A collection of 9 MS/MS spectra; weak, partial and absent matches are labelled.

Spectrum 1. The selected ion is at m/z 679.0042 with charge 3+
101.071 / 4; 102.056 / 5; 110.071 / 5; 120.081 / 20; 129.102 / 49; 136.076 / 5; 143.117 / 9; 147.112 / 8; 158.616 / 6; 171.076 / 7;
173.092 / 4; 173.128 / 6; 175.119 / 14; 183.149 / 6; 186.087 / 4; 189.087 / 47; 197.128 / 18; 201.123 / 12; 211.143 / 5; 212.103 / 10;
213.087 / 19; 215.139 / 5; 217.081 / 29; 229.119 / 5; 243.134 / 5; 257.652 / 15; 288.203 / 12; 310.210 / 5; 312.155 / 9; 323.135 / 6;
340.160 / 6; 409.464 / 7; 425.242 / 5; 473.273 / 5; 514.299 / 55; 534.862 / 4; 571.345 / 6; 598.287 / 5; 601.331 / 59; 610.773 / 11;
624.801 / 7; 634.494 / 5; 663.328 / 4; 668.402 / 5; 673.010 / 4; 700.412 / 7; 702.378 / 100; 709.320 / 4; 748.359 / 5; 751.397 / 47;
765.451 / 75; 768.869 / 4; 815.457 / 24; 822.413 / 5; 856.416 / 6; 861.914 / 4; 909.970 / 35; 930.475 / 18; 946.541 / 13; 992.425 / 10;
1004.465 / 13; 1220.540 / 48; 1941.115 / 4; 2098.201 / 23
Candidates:
* SESW[+31.9898]NLKDLDITSPELR - 85%
Explained peaks: 175.119 [y1], 288.203 [y2], 514.299 [y4], 257.652 [y4(2+)], 601.331 [y5], 702.378 [y6], 815.457 [y7], 930.475 [y8], 909.970 [y15(2+)], 217.081 [b2], 992.425 [b8], 1220.540 [b10], 610.773 [b10(2+)], 709.320 [b12-NH3(2+)], 189.087 [a2], 673.010 [parent-H2O(3+)], 197.128 [internal IT-H2O], 201.123 [internal DL-CO], 215.139 [internal IT], 229.119 [internal DL], 243.134 [internal EL], 102.056 [E immonium]

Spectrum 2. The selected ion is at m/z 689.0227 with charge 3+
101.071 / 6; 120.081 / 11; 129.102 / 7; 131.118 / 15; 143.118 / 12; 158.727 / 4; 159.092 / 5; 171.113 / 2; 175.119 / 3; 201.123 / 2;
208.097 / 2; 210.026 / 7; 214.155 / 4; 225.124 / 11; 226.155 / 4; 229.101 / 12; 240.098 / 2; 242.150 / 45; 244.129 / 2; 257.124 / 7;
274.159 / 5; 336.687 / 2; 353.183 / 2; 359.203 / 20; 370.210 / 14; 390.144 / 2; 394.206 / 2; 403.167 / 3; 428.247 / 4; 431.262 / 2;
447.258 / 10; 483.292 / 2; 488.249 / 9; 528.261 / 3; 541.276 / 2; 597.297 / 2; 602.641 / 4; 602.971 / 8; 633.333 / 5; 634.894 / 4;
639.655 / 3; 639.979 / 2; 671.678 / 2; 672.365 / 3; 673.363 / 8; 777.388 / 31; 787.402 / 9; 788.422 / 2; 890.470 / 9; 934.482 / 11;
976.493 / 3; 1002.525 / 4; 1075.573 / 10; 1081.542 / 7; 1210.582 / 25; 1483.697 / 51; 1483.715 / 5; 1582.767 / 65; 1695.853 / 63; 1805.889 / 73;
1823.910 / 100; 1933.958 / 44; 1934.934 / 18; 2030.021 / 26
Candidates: unknown

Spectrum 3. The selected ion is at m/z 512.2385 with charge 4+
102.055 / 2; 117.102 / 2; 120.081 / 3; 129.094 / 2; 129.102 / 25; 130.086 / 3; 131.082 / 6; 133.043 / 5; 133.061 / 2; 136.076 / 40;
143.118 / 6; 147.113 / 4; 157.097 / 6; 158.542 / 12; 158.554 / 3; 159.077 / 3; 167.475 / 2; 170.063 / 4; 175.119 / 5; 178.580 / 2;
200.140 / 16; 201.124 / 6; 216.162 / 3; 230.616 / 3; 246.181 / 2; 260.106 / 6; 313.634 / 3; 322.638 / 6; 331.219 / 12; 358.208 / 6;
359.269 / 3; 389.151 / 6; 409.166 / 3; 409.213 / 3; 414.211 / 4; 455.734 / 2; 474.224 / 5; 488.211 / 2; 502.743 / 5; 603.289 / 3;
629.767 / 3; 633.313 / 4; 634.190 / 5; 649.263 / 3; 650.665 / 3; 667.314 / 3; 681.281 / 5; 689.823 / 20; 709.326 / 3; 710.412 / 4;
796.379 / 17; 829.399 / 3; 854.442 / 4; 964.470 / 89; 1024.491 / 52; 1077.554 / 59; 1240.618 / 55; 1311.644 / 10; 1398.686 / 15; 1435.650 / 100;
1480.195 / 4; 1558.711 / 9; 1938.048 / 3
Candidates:
* VC[+57.0215]EVC[+57.0215]SAYLGLHDND[-18.0106]RR - 45%
* VC[+57.0215]EVC[+57.0215]SAYLGLHD[-18.0106]NDRR - 40%
Same sequence; the site is what is uncertain.
Explained peaks, taking the likeliest candidate: 175.119 [y1], 331.219 [y2], 964.470 [y8], 1077.554 [y9], 1240.618 [y10], 414.211 [y10(3+)], 1311.644 [y11], 1398.686 [y12], 1558.711 [y13], 829.399 [y14(2+)], 260.106 [b2], 389.151 [b3], 474.224 [y8-NH3(2+)], 131.082 [internal SA-CO], 159.077 [internal SA], 102.055 [E immonium], 133.043 [C(cam) immonium], 136.076 [Y immonium]

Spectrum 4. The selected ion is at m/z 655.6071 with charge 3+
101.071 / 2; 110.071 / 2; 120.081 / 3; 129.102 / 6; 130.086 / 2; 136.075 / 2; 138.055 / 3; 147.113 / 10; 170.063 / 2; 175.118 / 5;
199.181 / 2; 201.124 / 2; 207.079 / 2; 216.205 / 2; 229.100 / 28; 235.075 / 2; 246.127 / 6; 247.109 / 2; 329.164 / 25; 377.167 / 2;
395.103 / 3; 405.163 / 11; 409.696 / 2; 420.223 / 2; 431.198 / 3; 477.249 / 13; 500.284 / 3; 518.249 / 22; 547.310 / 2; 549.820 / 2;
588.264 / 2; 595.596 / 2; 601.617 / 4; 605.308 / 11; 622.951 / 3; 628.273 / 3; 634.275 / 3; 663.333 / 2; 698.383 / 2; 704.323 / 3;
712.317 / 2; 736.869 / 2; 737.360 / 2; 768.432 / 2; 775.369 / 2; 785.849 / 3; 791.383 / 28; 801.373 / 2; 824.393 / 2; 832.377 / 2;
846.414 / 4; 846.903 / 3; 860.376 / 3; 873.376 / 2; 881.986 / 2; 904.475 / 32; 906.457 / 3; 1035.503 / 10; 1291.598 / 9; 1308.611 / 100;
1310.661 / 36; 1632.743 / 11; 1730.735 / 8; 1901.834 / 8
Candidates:
* M[+15.9949]SC[+57.0215]FSRPSMS[+79.9663]PTPLDR - 70%
* M[+15.9949]SC[+57.0215]FSRPS[+79.9663]MSPTPLDR - 5%
Same sequence; the site is what is uncertain.
Explained peaks, taking the likeliest candidate: 175.118 [y1], 500.284 [y4], 698.383 [y6], 712.317 [y12(2+)], 785.849 [y13(2+)], 1730.735 [y14], 235.075 [b2], 395.103 [b3], 663.333 [y12-H3PO4(2+)], 736.869 [y13-H3PO4(2+)], 1632.743 [y14-H3PO4], 207.079 [a2], 622.951 [parent-H3PO4(3+)], 634.275 [parent-CH4SO(3+)], 120.081 [F immonium]

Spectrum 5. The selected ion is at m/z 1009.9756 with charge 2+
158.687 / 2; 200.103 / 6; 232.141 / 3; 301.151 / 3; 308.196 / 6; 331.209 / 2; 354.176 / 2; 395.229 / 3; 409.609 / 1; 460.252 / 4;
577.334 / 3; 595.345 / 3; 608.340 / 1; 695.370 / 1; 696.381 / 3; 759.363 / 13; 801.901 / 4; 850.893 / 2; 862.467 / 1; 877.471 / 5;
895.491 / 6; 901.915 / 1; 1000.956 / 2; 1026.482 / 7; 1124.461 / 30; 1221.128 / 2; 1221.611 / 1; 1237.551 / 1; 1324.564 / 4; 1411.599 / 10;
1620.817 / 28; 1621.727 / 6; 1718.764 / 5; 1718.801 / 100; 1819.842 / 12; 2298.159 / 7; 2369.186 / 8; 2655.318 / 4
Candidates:
* AQTPPISSLPTS[+79.9663]PSDEVGR - 90%
* AQTPPISSLPT[+79.9663]SPSDEVGR - 5%
Same sequence; the site is what is uncertain.
Explained peaks, taking the likeliest candidate: 232.141 [y2], 331.209 [y3], 460.252 [y4], 759.363 [y7], 1124.461 [y10], 1237.551 [y11], 1324.564 [y12], 1411.599 [y13], 1718.801 [y16], 1819.842 [y17], 200.103 [b2], 301.151 [b3], 608.340 [b6], 695.370 [b7], 895.491 [b9], 1026.482 [y10-H3PO4], 1620.817 [y16-H3PO4], 850.893 [y16-H2O(2+)], 901.915 [y17-NH3(2+)], 877.471 [b9-H2O], 308.196 [internal PPI], 395.229 [internal PPIS], 595.345 [internal PPISSL]

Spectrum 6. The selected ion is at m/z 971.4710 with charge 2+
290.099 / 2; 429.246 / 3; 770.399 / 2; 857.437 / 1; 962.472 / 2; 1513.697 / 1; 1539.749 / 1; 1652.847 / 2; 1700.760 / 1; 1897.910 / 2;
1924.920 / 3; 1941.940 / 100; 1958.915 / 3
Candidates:
* SSDITSDLGNVLTSTPNAK, carrying a sodium ion in place of a proton (+21.982 Da) at an undetermined site - 40%
Explained peaks: 429.246 [y4], 1539.749 [y15], 1652.847 [y16], 290.099 [b3], 1513.697 [b15], 962.472 [parent-H2O(2+)], 1941.940 [parent]

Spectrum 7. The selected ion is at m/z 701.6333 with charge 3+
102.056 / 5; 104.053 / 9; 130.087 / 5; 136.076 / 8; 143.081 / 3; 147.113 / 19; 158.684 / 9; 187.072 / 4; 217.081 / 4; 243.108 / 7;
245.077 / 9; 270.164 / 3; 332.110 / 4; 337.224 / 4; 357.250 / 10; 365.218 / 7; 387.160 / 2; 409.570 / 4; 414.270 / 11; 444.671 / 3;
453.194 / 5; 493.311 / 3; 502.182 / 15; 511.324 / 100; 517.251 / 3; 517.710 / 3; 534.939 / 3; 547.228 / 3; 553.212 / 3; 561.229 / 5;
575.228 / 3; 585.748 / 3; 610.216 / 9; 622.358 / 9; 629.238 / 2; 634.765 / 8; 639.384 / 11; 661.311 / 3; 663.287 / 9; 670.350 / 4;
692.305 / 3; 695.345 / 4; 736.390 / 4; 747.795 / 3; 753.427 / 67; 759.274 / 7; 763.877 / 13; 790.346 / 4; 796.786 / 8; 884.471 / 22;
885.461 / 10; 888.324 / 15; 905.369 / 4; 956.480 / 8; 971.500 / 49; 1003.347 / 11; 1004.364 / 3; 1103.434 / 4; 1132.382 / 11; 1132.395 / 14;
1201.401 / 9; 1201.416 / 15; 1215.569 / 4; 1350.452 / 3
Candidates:
* YRS[+79.9663]QSGEDESMNQPGPIK - 70%
* YRSQS[+79.9663]GEDESMNQPGPIK - 25%
Same sequence; the site is what is uncertain.
Explained peaks, taking the likeliest candidate: 147.113 [y1], 357.250 [y3], 414.270 [y4], 511.324 [y5], 639.384 [y6], 753.427 [y7], 884.471 [y8], 971.500 [y9], 1215.569 [y11], 759.274 [b6], 888.324 [b7], 444.671 [b7(2+)], 1003.347 [b8], 502.182 [b8(2+)], 1132.395 [b9], 610.216 [b10(2+)], 1350.452 [b11], 796.786 [b13(2+)], 130.087 [y1-NH3], 622.358 [y6-NH3], 736.390 [y7-NH3], 692.305 [y13-H2O(2+)], 517.251 [b4-H3PO4], 661.311 [b6-H3PO4], 790.346 [b7-H3PO4], 905.369 [b8-H3PO4], 453.194 [b8-H3PO4(2+)], 517.710 [b9-H3PO4(2+)], 1201.416 [b10-H2O], 561.229 [b10-H3PO4(2+)], 747.795 [b13-H3PO4(2+)], 187.072 [internal GE], 217.081 [internal ES], 243.108 [internal NQ], 245.077 [internal ED], 332.110 [internal DES], 365.218 [internal PGPI], 102.056 [E immonium], 104.053 [M immonium], 136.076 [Y immonium]

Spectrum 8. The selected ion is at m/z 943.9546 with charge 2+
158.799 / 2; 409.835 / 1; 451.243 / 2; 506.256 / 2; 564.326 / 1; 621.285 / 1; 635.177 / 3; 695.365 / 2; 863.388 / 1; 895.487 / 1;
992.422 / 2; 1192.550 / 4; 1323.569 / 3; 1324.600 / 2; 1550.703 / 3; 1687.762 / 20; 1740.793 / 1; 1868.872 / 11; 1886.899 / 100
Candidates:
* AKHNLMTVEQNN[+0.9840]GSSQK - 98%
Explained peaks: 506.256 [y5], 621.285 [y6], 863.388 [y8], 992.422 [y9], 1192.550 [y11], 1323.569 [y12], 1550.703 [y14], 1687.762 [y15], 451.243 [b4], 564.326 [b5], 695.365 [b6], 895.487 [b8], 1740.793 [b16], 1886.899 [parent]

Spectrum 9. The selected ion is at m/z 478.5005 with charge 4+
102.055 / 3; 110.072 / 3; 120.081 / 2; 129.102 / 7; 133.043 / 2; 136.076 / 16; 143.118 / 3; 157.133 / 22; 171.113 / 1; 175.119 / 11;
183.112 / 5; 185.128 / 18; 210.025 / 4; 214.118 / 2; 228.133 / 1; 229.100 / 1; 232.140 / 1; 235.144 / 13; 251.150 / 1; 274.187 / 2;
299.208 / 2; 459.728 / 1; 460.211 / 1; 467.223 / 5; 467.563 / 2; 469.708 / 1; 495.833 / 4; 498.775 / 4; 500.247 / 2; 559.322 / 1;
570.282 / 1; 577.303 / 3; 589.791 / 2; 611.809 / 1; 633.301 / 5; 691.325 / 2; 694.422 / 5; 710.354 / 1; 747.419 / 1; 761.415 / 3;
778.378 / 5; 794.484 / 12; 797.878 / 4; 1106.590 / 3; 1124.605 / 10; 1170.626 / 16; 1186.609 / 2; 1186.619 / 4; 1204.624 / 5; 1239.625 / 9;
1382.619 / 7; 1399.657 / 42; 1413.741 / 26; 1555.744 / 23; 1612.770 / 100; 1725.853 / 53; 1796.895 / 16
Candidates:
* IALGGVC[+57.0215]DQSDIRGHRR at M+1 - 99%
Explained peaks: 175.119 [y1], 794.484 [y6], 498.775 [y8(2+)], 1124.605 [y9], 1239.625 [y10], 1399.657 [y11], 467.223 [y11(3+)], 500.247 [y12(3+)], 1555.744 [y13], 778.378 [y13(2+)], 1612.770 [y14], 1725.853 [y15], 1796.895 [y16], 185.128 [b2], 1106.590 [y9-H2O], 611.809 [y10-NH3(2+)], 691.325 [y11-H2O(2+)], 797.878 [y14-H2O(2+)], 157.133 [a2], 143.118 [internal LG-CO], 171.113 [internal LG], 214.118 [internal GGV], 228.133 [internal LGG], 110.072 [H immonium], 133.043 [C(cam) immonium]

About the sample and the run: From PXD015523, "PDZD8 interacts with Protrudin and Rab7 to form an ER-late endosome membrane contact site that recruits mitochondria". Origin (species): Homo sapiens. The study identifies interaction partners of the ER protein PDZD8 and of Protrudin (ZFYVE27) to characterise an ER–late endosome membrane contact site. Endogenous proteins were immunoprecipitated from crosslinked HCT116 cells with anti-PDZD8 or anti-Protrudin antibodies, or without antibody as control, in three biological replicates each, and analysed by label-free mass spectrometry. Digestion protease: trypsin. Instrument for these spectra: Q Exactive Plus. Note that fragments of known charge are reported as if singly charged.